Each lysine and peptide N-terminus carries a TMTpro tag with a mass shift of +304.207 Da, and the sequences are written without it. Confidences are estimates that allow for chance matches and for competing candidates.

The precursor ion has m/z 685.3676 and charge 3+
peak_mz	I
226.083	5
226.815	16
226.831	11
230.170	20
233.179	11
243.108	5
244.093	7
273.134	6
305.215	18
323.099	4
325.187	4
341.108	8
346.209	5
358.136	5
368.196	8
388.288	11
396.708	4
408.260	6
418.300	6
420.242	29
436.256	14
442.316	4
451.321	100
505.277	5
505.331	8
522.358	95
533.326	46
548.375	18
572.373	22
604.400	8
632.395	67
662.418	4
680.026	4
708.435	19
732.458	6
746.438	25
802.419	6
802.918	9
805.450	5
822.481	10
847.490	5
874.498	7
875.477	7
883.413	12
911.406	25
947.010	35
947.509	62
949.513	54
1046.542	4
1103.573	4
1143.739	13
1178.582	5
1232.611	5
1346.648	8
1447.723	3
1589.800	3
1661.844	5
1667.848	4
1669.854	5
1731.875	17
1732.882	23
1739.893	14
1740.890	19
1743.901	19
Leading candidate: DLVNQDGGENWAK (secure, 99%)
PTMs: only the fixed ones | Formula: C77[13C]14H142N20[15N]4O29 | Precursor error: +4.1 ppm | Matched intensity: 47% | Bonds covered: 11 of 12 | Precursor neutral mass: 2053.081 Da
Assignments: 243.108 (internal-NQ); 244.093 (internal-QD); 305.215 (cleaved tag); 346.209 (y3-NH3^2); 358.136 (internal-NQD); 420.242 (b1); 451.321 (y1); 505.331 (a2); 522.358 (y2); 533.326 (b2); 604.400 (a3); 632.395 (b3); 708.435 (y3); 746.438 (b4); 805.450 (y4-NH3); 822.481 (y4); 874.498 (b5); 1046.542 (b7); 1103.573 (b8); 1232.611 (b9); 1346.648 (b10)
Probably mixed in: LSQVDESDLTNPK, 3+, precursor 685.38. Ions: 548.375 (y2); 662.418 (y3); 732.458 (b4); 847.490 (b5); 1178.582 (b8)

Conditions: Proteolysis was carried out with trypsin. Measurements were performed with Orbitrap Fusion Lumos as the instrument.